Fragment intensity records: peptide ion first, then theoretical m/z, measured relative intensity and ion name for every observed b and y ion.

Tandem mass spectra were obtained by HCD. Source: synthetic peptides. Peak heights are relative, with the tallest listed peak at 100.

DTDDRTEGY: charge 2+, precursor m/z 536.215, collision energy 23
mass:182.081 height:33.0 annotation:y(1)
mass:217.082 height:48.0 annotation:b(2)
mass:239.103 height:28.0 annotation:y(2)
mass:368.145 height:4.0 annotation:y(3)
mass:428.178 height:9.0 annotation:y(7)^2
mass:445.678 height:12.0 annotation:b(8)^2
mass:478.701 height:12.0 annotation:y(8)^2
mass:625.294 height:6.0 annotation:y(5)
mass:704.285 height:4.0 annotation:b(6)
mass:740.321 height:7.0 annotation:y(6)
mass:833.327 height:24.0 annotation:b(7)
mass:855.348 height:100.0 annotation:y(7)
mass:890.349 height:25.0 annotation:b(8)

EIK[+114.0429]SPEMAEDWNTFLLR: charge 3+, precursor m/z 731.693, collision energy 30
mass:175.119 height:30.0 annotation:y(1)
mass:243.134 height:6.0 annotation:b(2)
mass:274.681 height:4.0 annotation:y(4)^2
mass:288.203 height:25.0 annotation:y(2)
mass:401.287 height:30.0 annotation:y(3)
mass:465.223 height:4.0 annotation:b(7)^2
mass:485.272 height:21.0 annotation:b(3)
mass:548.355 height:49.0 annotation:y(4)
mass:572.304 height:5.0 annotation:b(4)
mass:649.403 height:64.0 annotation:y(5)
mass:763.446 height:100.0 annotation:y(6)
mass:798.399 height:9.0 annotation:b(6)
mass:811.388 height:21.0 annotation:y(13)^2
mass:929.440 height:11.0 annotation:b(7)
mass:949.525 height:62.0 annotation:y(7)
mass:975.973 height:6.0 annotation:y(15)^2
mass:1000.477 height:9.0 annotation:b(8)
mass:1064.552 height:66.0 annotation:y(8)
mass:1193.595 height:36.0 annotation:y(9)
mass:1244.546 height:9.0 annotation:b(10)
mass:1264.632 height:18.0 annotation:y(10)

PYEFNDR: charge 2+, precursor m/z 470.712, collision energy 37
mass:175.119 height:65.0 annotation:y(1)
mass:261.123 height:15.0 annotation:b(2)
mass:290.146 height:6.0 annotation:y(2)
mass:390.166 height:4.0 annotation:b(3)
mass:404.189 height:9.0 annotation:y(3)
mass:551.257 height:53.0 annotation:y(4)
mass:680.300 height:75.0 annotation:y(5)
mass:843.363 height:100.0 annotation:y(6)

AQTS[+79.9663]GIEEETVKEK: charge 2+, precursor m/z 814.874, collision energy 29
mass:147.113 height:16.0 annotation:y(1)
mass:200.103 height:80.0 annotation:b(2)
mass:276.155 height:21.0 annotation:y(2)
mass:301.151 height:19.0 annotation:b(3)
mass:404.250 height:54.0 annotation:y(3)
mass:503.319 height:16.0 annotation:y(4)
mass:604.366 height:30.0 annotation:y(5)
mass:638.255 height:13.0 annotation:b(6)
mass:664.803 height:9.0 annotation:y(11)^2
mass:715.327 height:26.0 annotation:y(12)^2
mass:733.409 height:22.0 annotation:y(6)
mass:862.452 height:46.0 annotation:y(7)
mass:991.494 height:100.0 annotation:y(8)
mass:1104.578 height:14.0 annotation:y(9)
mass:1161.600 height:44.0 annotation:y(10)
mass:1328.598 height:16.0 annotation:y(11)
mass:1429.646 height:17.0 annotation:y(12)

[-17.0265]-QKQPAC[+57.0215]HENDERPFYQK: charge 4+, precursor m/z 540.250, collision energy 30
mass:147.113 height:23.0 annotation:y(1)
mass:240.134 height:39.0 annotation:b(2)
mass:275.171 height:3.0 annotation:y(2)
mass:323.171 height:5.0 annotation:y(7)^3
mass:341.682 height:1.0 annotation:y(5)^2
mass:368.193 height:31.0 annotation:b(3)
mass:417.190 height:4.0 annotation:b(7)^2
mass:419.732 height:4.0 annotation:y(6)^2
mass:438.235 height:1.0 annotation:y(3)
mass:465.246 height:3.0 annotation:b(4)
mass:481.711 height:5.0 annotation:b(8)^2
mass:484.253 height:90.0 annotation:y(7)^2
mass:488.229 height:6.0 annotation:y(11)^3
mass:492.881 height:4.0 annotation:b(12)^3
mass:538.733 height:2.0 annotation:b(9)^2
mass:541.572 height:7.0 annotation:y(12)^3
mass:541.767 height:1.0 annotation:y(8)^2
mass:565.251 height:10.0 annotation:y(13)^3
mass:574.255 height:6.0 annotation:b(14)^3
mass:596.246 height:30.0 annotation:b(10)^2
mass:597.602 height:100.0 annotation:y(14)^3
mass:598.788 height:8.0 annotation:y(9)^2
mass:628.609 height:7.0 annotation:b(15)^3
mass:640.288 height:2.0 annotation:y(15)^3
mass:663.310 height:10.0 annotation:y(10)^2
mass:671.295 height:3.0 annotation:b(16)^3
mass:682.356 height:4.0 annotation:y(5)
mass:696.313 height:2.0 annotation:b(6)
mass:731.839 height:9.0 annotation:y(11)^2
mass:811.854 height:6.0 annotation:y(12)^2
mass:833.372 height:1.0 annotation:b(7)
mass:847.373 height:4.0 annotation:y(13)^2
mass:860.878 height:2.0 annotation:b(14)^2
mass:942.410 height:3.0 annotation:b(15)^2

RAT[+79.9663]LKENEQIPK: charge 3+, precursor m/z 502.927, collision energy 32
mass:147.113 height:23.0 annotation:y(1)
mass:228.146 height:39.0 annotation:b(2)
mass:244.166 height:100.0 annotation:y(2)
mass:357.250 height:5.0 annotation:y(3)
mass:390.194 height:2.0 annotation:b(6)^2
mass:409.160 height:3.0 annotation:b(3)
mass:447.216 height:1.0 annotation:b(7)^2
mass:485.308 height:3.0 annotation:y(4)
mass:493.269 height:3.0 annotation:y(8)^2
mass:511.737 height:5.0 annotation:b(8)^2
mass:522.244 height:4.0 annotation:b(4)
mass:549.811 height:2.0 annotation:y(9)^2
mass:575.766 height:7.0 annotation:b(9)^2
mass:650.339 height:3.0 annotation:b(5)
mass:728.394 height:11.0 annotation:y(6)
mass:857.436 height:11.0 annotation:y(7)

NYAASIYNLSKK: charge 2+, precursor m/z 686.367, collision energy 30
mass:147.113 height:6.0 annotation:y(1)
mass:275.208 height:5.0 annotation:y(2)
mass:278.114 height:89.0 annotation:b(2)
mass:349.151 height:71.0 annotation:b(3)
mass:362.240 height:11.0 annotation:y(3)
mass:420.188 height:13.0 annotation:b(4)
mass:475.324 height:6.0 annotation:y(4)
mass:476.777 height:5.0 annotation:y(8)^2
mass:507.220 height:4.0 annotation:b(5)
mass:512.295 height:8.0 annotation:y(9)^2
mass:547.814 height:25.0 annotation:y(10)^2
mass:589.367 height:10.0 annotation:y(5)
mass:620.304 height:2.0 annotation:b(6)
mass:629.346 height:14.0 annotation:y(11)^2
mass:752.430 height:39.0 annotation:y(6)
mass:865.514 height:19.0 annotation:y(7)
mass:952.546 height:65.0 annotation:y(8)
mass:1010.494 height:1.0 annotation:b(9)
mass:1023.583 height:82.0 annotation:y(9)
mass:1094.620 height:100.0 annotation:y(10)
mass:1257.684 height:2.0 annotation:y(11)

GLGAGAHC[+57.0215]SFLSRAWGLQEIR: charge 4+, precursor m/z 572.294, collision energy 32
mass:171.113 height:17.0 annotation:b(2)
mass:175.119 height:5.0 annotation:y(1)
mass:228.134 height:5.0 annotation:b(3)
mass:288.203 height:12.0 annotation:y(2)
mass:417.246 height:1.0 annotation:y(3)
mass:545.304 height:3.0 annotation:y(4)
mass:608.333 height:3.0 annotation:y(10)^2
mass:620.649 height:21.0 annotation:y(15)^3
mass:644.328 height:4.0 annotation:y(16)^3
mass:663.336 height:15.0 annotation:y(17)^3
mass:664.875 height:6.0 annotation:y(11)^2
mass:687.015 height:9.0 annotation:y(18)^3
mass:706.022 height:100.0 annotation:y(19)^3
mass:715.410 height:3.0 annotation:y(6)
mass:738.410 height:5.0 annotation:y(12)^2
mass:781.926 height:15.0 annotation:y(13)^2
mass:786.380 height:2.0 annotation:b(15)^2
mass:814.891 height:1.0 annotation:b(16)^2
mass:861.941 height:30.0 annotation:y(14)^2
mass:930.470 height:11.0 annotation:y(15)^2
mass:965.989 height:1.0 annotation:y(16)^2
mass:972.526 height:2.0 annotation:y(8)
mass:994.500 height:3.0 annotation:y(17)^2

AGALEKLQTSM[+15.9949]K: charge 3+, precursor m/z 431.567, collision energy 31
mass:129.066 height:100.0 annotation:b(2)
mass:147.113 height:28.0 annotation:y(1)
mass:200.103 height:39.0 annotation:b(3)
mass:294.148 height:22.0 annotation:y(2)
mass:381.180 height:25.0 annotation:y(3)
mass:426.236 height:58.0 annotation:y(7)^2
mass:482.228 height:53.0 annotation:y(4)
mass:490.758 height:61.0 annotation:y(8)^2
mass:547.300 height:74.0 annotation:y(9)^2
mass:570.325 height:13.0 annotation:b(6)
mass:582.818 height:30.0 annotation:y(10)^2
mass:610.286 height:39.0 annotation:y(5)
mass:611.329 height:59.0 annotation:y(11)^2
mass:723.371 height:79.0 annotation:y(6)
mass:851.466 height:38.0 annotation:y(7)
mass:980.508 height:23.0 annotation:y(8)

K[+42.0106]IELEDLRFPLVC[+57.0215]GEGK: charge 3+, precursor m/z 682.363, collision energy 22
mass:204.134 height:1.0 annotation:y(2)
mass:284.197 height:16.0 annotation:b(2)
mass:413.239 height:6.0 annotation:b(3)
mass:430.221 height:1.0 annotation:y(8)^2
mass:520.293 height:1.0 annotation:b(8)^2
mass:526.324 height:1.0 annotation:b(4)
mass:550.229 height:1.0 annotation:y(5)
mass:581.805 height:1.0 annotation:y(10)^2
mass:593.827 height:3.0 annotation:b(9)^2
mass:638.348 height:40.0 annotation:y(11)^2
mass:655.366 height:1.0 annotation:b(5)
mass:695.861 height:6.0 annotation:y(12)^2
mass:760.382 height:12.0 annotation:y(13)^2
mass:770.393 height:11.0 annotation:b(6)
mass:816.924 height:16.0 annotation:y(14)^2
mass:859.434 height:3.0 annotation:y(8)
mass:881.446 height:100.0 annotation:y(15)^2
mass:921.477 height:1.0 annotation:b(15)^2
mass:937.988 height:11.0 annotation:y(16)^2

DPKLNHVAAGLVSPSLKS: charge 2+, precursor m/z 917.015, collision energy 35
mass:106.050 height:2.0 annotation:y(1)
mass:213.087 height:14.0 annotation:b(2)
mass:234.145 height:79.0 annotation:y(2)
mass:341.182 height:26.0 annotation:b(3)
mass:347.229 height:20.0 annotation:y(3)
mass:434.261 height:9.0 annotation:y(4)
mass:454.266 height:29.0 annotation:b(4)
mass:473.759 height:3.0 annotation:b(9)^2
mass:502.270 height:20.0 annotation:b(10)^2
mass:531.314 height:87.0 annotation:y(5)
mass:558.812 height:22.0 annotation:b(11)^2
mass:568.309 height:10.0 annotation:b(5)
mass:608.346 height:14.0 annotation:b(12)^2
mass:618.346 height:59.0 annotation:y(6)
mass:633.364 height:2.0 annotation:y(13)^2
mass:651.862 height:12.0 annotation:b(13)^2
mass:700.388 height:4.0 annotation:b(14)^2
mass:705.368 height:18.0 annotation:b(6)
mass:717.414 height:16.0 annotation:y(7)
mass:743.904 height:3.0 annotation:b(15)^2
mass:746.928 height:5.0 annotation:y(15)^2
mass:800.446 height:3.0 annotation:b(16)^2
mass:804.436 height:23.0 annotation:b(7)
mass:810.975 height:10.0 annotation:y(16)^2
mass:830.498 height:5.0 annotation:y(8)
mass:859.502 height:100.0 annotation:y(17)^2
mass:875.473 height:15.0 annotation:b(8)
mass:887.520 height:17.0 annotation:y(9)
mass:946.510 height:11.0 annotation:b(9)
mass:958.557 height:18.0 annotation:y(10)
mass:1003.532 height:8.0 annotation:b(10)
mass:1029.594 height:35.0 annotation:y(11)
mass:1116.616 height:15.0 annotation:b(11)
mass:1128.662 height:16.0 annotation:y(12)
mass:1215.684 height:17.0 annotation:b(12)
mass:1265.721 height:12.0 annotation:y(13)
mass:1302.716 height:12.0 annotation:b(13)
mass:1379.764 height:11.0 annotation:y(14)
mass:1492.848 height:2.0 annotation:y(15)